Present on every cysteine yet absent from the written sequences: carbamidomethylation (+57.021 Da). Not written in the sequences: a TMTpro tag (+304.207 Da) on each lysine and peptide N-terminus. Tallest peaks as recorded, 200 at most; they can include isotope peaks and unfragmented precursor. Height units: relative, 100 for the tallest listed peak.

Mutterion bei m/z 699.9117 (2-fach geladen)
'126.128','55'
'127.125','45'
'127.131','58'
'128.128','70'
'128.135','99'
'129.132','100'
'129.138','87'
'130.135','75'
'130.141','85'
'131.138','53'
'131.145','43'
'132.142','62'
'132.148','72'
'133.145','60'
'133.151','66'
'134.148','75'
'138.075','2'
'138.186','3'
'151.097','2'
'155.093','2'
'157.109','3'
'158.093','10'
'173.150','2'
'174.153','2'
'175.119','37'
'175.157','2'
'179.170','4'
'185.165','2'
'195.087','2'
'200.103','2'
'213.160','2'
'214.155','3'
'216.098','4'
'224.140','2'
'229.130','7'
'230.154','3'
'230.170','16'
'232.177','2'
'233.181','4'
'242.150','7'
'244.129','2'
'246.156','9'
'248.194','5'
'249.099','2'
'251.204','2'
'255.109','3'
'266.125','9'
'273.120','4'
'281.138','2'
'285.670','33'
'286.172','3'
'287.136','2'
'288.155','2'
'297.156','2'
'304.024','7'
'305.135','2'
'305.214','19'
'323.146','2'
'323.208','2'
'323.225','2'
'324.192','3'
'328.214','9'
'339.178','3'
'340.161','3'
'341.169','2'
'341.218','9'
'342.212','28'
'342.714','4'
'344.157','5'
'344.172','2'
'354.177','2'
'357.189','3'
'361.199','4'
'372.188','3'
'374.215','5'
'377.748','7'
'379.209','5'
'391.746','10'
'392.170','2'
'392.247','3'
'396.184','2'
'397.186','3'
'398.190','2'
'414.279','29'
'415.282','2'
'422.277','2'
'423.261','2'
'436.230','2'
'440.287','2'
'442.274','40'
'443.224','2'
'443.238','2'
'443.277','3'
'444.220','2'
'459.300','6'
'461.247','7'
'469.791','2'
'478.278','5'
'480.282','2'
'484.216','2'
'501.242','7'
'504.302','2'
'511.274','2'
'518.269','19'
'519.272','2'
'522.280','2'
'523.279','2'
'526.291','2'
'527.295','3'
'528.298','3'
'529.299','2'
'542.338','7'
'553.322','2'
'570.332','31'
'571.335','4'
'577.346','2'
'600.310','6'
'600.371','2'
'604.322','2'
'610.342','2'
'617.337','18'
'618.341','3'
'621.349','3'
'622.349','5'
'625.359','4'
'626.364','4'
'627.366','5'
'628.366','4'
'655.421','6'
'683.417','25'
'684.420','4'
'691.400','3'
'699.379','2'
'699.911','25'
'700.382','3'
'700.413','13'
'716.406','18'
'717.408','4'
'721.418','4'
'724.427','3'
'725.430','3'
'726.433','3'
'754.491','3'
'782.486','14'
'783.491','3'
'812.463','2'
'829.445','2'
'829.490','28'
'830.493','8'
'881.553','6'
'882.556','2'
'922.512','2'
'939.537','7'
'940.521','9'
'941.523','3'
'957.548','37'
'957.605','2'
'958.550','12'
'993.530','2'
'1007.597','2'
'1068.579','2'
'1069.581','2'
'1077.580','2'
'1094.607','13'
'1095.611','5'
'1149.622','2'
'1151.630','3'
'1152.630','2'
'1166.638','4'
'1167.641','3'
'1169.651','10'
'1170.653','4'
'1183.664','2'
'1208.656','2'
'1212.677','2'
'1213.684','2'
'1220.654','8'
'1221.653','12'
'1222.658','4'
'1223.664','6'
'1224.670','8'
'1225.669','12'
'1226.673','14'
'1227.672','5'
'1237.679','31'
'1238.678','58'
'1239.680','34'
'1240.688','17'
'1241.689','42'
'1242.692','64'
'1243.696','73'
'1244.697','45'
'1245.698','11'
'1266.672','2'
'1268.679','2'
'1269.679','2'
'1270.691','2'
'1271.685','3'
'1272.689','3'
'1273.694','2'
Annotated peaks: y1 175.119; y2 246.156; y3 374.215; y4 461.247; y5 518.269; y6 617.337; y7 716.406; y8 829.490; y9 957.548; b1 442.274; b2 570.332; b3 683.417; b4 782.486; b5 881.553; b6++ 469.791; y1-H2O 157.109; y1-NH3 158.093; y2-NH3 229.130; y3-NH3 357.189; y4-H2O 443.238; y4-NH3 444.220; y5-NH3 501.242; y6-NH3 600.310; y8-NH3 812.463; y9-H2O 939.537; y9-NH3 940.521; b7-H2O 1007.597; b7-H2O++ 504.302; a1 414.279; a2 542.338; a3 655.421; a4 754.491; precursor-NH3++ 691.400; precursor++ 699.911; internal VGS 244.129; internal GSQ-H2O 255.109; internal GSQ 273.120; internal SQA 287.136; internal QLV 341.218; internal GSQA 344.157; internal VGSQ 372.188; internal QLVV 440.287; tag ion 305.214; tag reporter 126.128; tag reporter 127.125; tag reporter 127.131; tag reporter 128.128; tag reporter 128.135; tag reporter 129.132; tag reporter 129.138; tag reporter 130.135; tag reporter 130.141; tag reporter 131.138; tag reporter 131.145; tag reporter 132.142; tag reporter 132.148; tag reporter 133.145; tag reporter 133.151; tag reporter 134.148; a1 M+1 415.282; b1 M+1 443.277; y5 M+1 519.272; b2 M+1 571.335; y6 M+1 618.341; b3 M+1 684.420; precursor++ M+1 700.413; y7 M+1 717.408; b4 M+1 783.491; y8 M+1 830.493; b5 M+1 882.556; y9-NH3 M+1 941.523; y9 M+1 958.550
Assignment: HQLVVGSQAR
Assignment confidence: confident
Mods: only the fixed ones | Chemical formula: C54[13C]7H104N18[15N]2O17 | Bonds covered: 9 of 9 | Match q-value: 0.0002 | Protein: Urocanate hydratase (Uroc1, D3ZIC2) | Organism: Rattus norvegicus | Observed mass: 1397.809 Da

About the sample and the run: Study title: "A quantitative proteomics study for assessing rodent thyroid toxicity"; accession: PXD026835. The analysed material came from Rattus norvegicus. The sample: strain: Wistar (RjHan:WI), male; material: liver; fraction: 1. The enzyme used for digestion was trypsin. Spectra were acquired by HCD fragmentation; the instrument was Q Exactive HF.